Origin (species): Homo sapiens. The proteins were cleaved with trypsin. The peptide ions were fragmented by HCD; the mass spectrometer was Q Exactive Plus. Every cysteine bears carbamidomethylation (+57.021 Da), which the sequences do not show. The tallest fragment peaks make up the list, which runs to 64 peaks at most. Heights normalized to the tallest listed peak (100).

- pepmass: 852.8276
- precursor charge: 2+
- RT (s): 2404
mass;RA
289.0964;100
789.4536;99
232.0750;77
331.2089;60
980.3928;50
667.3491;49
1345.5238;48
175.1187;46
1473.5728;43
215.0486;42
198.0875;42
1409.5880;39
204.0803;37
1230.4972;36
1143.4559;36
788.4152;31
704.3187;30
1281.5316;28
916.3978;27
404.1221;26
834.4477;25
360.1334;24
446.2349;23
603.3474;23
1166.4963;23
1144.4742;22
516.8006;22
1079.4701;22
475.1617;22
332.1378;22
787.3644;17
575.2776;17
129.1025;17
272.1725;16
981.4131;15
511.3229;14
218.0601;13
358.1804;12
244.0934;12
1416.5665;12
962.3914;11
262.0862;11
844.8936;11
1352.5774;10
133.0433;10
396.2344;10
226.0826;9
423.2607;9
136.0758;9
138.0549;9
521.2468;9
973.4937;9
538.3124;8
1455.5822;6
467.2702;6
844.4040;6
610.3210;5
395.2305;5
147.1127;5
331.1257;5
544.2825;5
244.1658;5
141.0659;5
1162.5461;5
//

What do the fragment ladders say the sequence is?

The precursor m/z of 852.8276 at charge 2+ translates to a neutral mass of 1703.641 Da.

The y ladder begins at 19.018 (water plus a proton) and is read from the C-terminus:
y1 175.1187: +156.1009 = R
y ion 331.2089: +156.0902 = a gap, perhaps R, or G + V
y ion 446.2349: +115.0260 = D
y ion 575.2776: +129.0427 = E
y ion 704.3187: +129.0411 = E
y ion 980.3928: +276.0741 = a gap, perhaps E + M(+15.99)
y ion 1143.4559: +163.0631 = Y
y ion 1230.4972: +87.0413 = S
y ion 1345.5238: +115.0266 = D
y ion 1416.5665: +71.0427 = A
y ion 1473.5728: +57.0063 = G
MH+ - last y ion: 231.08 = a gap, perhaps A + C(+57.02)

With a proton (1.007) as the starting point, the b ladder from the N-terminus reads:
b2 232.0750: +231.0677 = a gap, perhaps A + C(+57.02)
b3 289.0964: +57.0214 = G
b4 360.1334: +71.0370 = A
b5 475.1617: +115.0283 = D

That gives (231.0677 Da)GADSY(276.0741 Da)EED(156.0902 Da)R; these steps do not settle the rest.

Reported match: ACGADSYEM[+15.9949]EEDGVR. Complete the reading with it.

231.0677: AC[+57.0215], 231.068 by calculation
276.0741: EM[+15.9949], 276.078 by calculation
156.0902: GV, 156.090 by calculation
Calculated mass 1703.640 Da; observed 1703.641 Da.

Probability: 0.99
Interpreted peaks:
C(cam) immonium	133.0433
Y immonium	136.0758
y1	175.1187
a2	204.0803
int. CG	218.0601
b2	232.0750
int. GAD	244.0934
b3	289.0964
int. GADS	331.1257
y3	331.2089
a4	332.1378
b4	360.1334
int. CGAD	404.1221
y4	446.2349
b5	475.1617
y5	575.2776
y6	704.3187
y8-64	916.3978
y8-18	962.3914
y8	980.3928
y9-64	1079.4701
y9	1143.4559
y10-64	1166.4963
y10	1230.4972
y11	1345.5238
y13-64	1409.5880
y12	1416.5665
y13-18	1455.5822
y13	1473.5728